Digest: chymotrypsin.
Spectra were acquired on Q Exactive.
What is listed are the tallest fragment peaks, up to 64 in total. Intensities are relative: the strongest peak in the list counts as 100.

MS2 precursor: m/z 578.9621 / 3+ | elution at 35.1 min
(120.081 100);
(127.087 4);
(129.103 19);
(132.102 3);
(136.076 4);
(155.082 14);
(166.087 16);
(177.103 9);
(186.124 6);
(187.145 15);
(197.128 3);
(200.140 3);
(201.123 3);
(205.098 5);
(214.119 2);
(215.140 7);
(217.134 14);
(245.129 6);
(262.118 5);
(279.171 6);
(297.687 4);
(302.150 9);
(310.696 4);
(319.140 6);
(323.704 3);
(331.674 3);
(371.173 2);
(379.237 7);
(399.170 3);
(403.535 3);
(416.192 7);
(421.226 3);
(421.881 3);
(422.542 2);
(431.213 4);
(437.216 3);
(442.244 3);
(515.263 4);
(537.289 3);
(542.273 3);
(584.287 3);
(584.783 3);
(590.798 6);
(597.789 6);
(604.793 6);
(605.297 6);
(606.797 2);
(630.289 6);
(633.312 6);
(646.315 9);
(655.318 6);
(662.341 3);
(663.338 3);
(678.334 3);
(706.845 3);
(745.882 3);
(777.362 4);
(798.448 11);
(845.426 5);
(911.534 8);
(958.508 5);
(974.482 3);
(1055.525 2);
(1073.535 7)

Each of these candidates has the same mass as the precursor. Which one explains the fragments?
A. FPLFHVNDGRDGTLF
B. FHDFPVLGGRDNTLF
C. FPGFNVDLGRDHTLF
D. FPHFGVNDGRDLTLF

FPGFNVDLGRDHTLF, labeled C. b and y ions that find a matching peak: 5 for A, 3 for B, 11 for C and 5 for D.

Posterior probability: 99%
What each peak is:
immonium F 120.081
y1+ 166.087
internal TL-CO 187.145
internal PG 155.082
a2+ 217.134
internal GF-CO 177.103
b3+ 302.150
y9+ 1073.535
internal TL 215.140
internal PGFN 416.192
b2+ 245.129
internal PGFNVD 630.289
y2+ 279.171
internal GFN 319.140
internal NV-CO 186.124
y8+ 958.508
internal GF 205.098
y7+ 845.426
internal FN 262.118
b4-H2O+ 431.213
internal PGFNV 515.263
b7+ 777.362
internal PG-CO 127.087
b12++ 678.334
y13++ 745.882
internal TL-H2O 197.128
b6+ 662.341
internal DLGR 442.244
internal NV 214.119
y9-H2O+ 1055.525